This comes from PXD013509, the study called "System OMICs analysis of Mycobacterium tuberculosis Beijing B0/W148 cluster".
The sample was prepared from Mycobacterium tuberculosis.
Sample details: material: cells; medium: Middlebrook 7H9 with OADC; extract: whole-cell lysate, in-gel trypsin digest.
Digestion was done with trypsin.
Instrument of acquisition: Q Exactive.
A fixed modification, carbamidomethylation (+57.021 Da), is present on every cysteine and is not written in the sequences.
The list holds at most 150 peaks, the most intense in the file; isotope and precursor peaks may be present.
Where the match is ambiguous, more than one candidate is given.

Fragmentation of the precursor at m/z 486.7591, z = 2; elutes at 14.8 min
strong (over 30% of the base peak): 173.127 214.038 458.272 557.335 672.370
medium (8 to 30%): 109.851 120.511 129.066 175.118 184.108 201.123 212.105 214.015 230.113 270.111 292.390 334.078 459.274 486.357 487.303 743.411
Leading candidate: AGTADVPVSR
Conf.: near certain
Chemical formula: C40H69N13O15
Calculated mass: 971.5036 Da
Matched intensity: 53%
Bonds covered: 6 of 9
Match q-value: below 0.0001
Organism: Mycobacterium tuberculosis
Observed mass: 971.504 Da
Fragment ions: y4 458.272; y5 557.335; y6 672.370; y7 743.411; b3 230.113; y1 175.118; b3-H2O 212.105; y4 iso1 459.274; b2 129.066